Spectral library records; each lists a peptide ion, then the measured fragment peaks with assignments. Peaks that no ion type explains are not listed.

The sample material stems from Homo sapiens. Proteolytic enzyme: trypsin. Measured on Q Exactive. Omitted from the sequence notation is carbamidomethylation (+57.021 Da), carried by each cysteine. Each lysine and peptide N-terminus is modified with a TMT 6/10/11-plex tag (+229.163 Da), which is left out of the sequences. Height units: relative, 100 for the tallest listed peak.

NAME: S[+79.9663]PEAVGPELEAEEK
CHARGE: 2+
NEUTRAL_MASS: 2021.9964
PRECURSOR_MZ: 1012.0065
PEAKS
> 227.10:16 "internal-PE"
> 230.17:100 "tag ion"
> 284.12:8 "internal-GPE"
> 298.14:8 "internal-PEA"
> 369.17:8 "a1"
> 376.27:43 "y1"
> 397.17:47 "b1"
> 397.21:5 "internal-PEAV"
> 487.31:4 "y2-18"
> 505.32:25 "y2"
> 525.28:13 "b3-98"
> 595.27:5 "a3"
> 596.32:17 "b4-98"
> 616.35:5 "y3-18"
> 623.26:16 "b3"
> 634.36:19 "y3"
> 666.31:5 "a4"
> 694.30:12 "b4"
> 695.39:11 "b5-98"
> 705.39:30 "y4"
> 752.41:5 "b6-98"
> 765.37:4 "a5"
> 793.37:6 "b5"
> 816.43:7 "y5-18"
> 834.44:13 "y5"
> 947.52:14 "y6"
> 963.01:14 "prec-98(2+)"
> 978.51:6 "b8-98"
> 1058.56:3 "y7-18"
> 1173.62:24 "y8"
> 1212.63:8 "y9-18"
> 1230.64:50 "y9"
> 1329.71:12 "y10"
> 1400.75:9 "y11"
> 1626.84:12 "y13"
Confidence in the match: confident

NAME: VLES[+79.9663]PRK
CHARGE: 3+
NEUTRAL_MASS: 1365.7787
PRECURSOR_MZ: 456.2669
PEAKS
> 230.17:100 "tag ion"
> 254.16:10 "internal-PR"
> 258.18:3 "y2-17(2+)"
> 301.24:24 "a1"
> 306.70:12 "y3-17(2+)"
> 315.22:57 "y3(2+)"
> 329.24:50 "b1"
> 349.73:6 "y4-98(2+)"
> 376.28:43 "y1"
> 414.33:4 "a2"
> 423.61:36 "prec-98(3+)"
> 442.32:34 "b2"
> 447.27:3 "b6-98(2+)"
> 470.79:6 "y6-98(2+)"
> 515.35:13 "y2-17"
> 543.37:6 "a3"
> 571.36:18 "b3"
> 612.40:6 "y3-17"
> 640.39:26 "b4-98"
> 940.58:3 "y6-98"
Confidence in the match: confident

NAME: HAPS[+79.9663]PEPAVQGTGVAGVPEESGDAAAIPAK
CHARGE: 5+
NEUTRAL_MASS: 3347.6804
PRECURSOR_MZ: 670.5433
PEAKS
> 141.10:6 "internal-AP-28"
> 169.10:9 "internal-AP"
> 199.11:9 "internal-PE-28"
> 227.10:19 "internal-PE"
> 228.13:3 "internal-VQ"
> 230.17:15 "tag ion"
> 260.09:3 "internal-SGD"
> 268.16:4 "b3(2+)"
> 272.69:17 "y3(2+)"
> 302.67:4 "b4-98(2+)"
> 351.20:5 "b5-98(2+)"
> 356.14:14 "internal-PEE"
> 367.23:8 "b1"
> 376.27:32 "y1"
> 396.22:4 "internal-PAVQ"
> 415.72:7 "b6-98(2+)"
> 438.27:27 "b2"
> 443.18:4 "internal-PEES"
> 447.31:21 "y2"
> 464.25:7 "b7-98(2+)"
> 464.71:12 "b6(2+)"
> 499.77:12 "b8-98(2+)"
> 513.23:9 "b7(2+)"
> 544.36:100 "y3"
> 548.75:22 "b8(2+)"
> 549.30:4 "b9-98(2+)"
> 598.29:15 "b9(2+)"
> 604.34:16 "b4-98"
> 613.33:3 "b10-98(2+)"
> 615.22:14 "internal-PEESGD"
> 657.45:7 "y4"
> 662.32:8 "b10(2+)"
> 690.83:3 "b11(2+)"
> 720.87:3 "b13-98(2+)"
> 728.49:5 "y5"
> 732.34:3 "b12-18(2+)"
> 760.86:5 "b13-18(2+)"
> 769.86:5 "b13(2+)"
> 830.43:8 "b6-98"
> 928.41:15 "b6"
> 1096.50:3 "b8"
> 1097.60:3 "b9-98"
> 1195.57:5 "b9"
Confidence in the match: confident

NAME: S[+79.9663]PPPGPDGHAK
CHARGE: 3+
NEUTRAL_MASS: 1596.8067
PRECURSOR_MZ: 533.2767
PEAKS
> 110.07:92 "immonium H"
> 230.17:100 "tag ion"
> 252.13:7 "internal-PPG"
> 292.69:18 "y3(2+)"
> 321.20:9 "y4(2+)"
> 349.19:8 "internal-PPPG"
> 367.16:8 "internal-PGPD"
> 376.27:50 "y1"
> 396.24:11 "b2-98"
> 397.17:29 "b1"
> 427.24:10 "y6(2+)"
> 447.31:86 "y2"
> 464.21:7 "internal-PPGPD"
> 504.27:7 "y8(2+)"
> 552.80:18 "y9(2+)"
> 584.37:12 "y3"
> 641.39:23 "y4"
> 647.37:11 "b5-98"
> 756.42:14 "y5"
> 910.49:9 "y7"
> 1007.55:10 "y8"
Confidence in the match: confident

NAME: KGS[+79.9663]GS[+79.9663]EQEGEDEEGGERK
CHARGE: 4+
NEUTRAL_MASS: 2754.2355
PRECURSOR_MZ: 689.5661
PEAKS
> 230.17:100 "tag ion"
> 266.69:14 "y2(2+)"
> 294.22:8 "b1(2+)"
> 322.73:12 "b2(2+)"
> 357.24:33 "b3-98(2+)"
> 376.27:33 "y1"
> 385.75:15 "b4-98(2+)"
> 388.23:55 "y5(2+)"
> 452.75:28 "y6(2+)"
> 469.25:10 "b5-98(2+)"
> 508.27:11 "y7-18(2+)"
> 515.35:12 "y2-17"
> 517.28:58 "y7(2+)"
> 574.79:19 "y8(2+)"
> 667.82:27 "y10(2+)"
> 723.34:9 "y11-18(2+)"
> 732.34:13 "y11(2+)"
> 758.43:22 "y5-17"
> 787.86:10 "y12-17(2+)"
> 796.37:8 "y12(2+)"
Confidence in the match: confident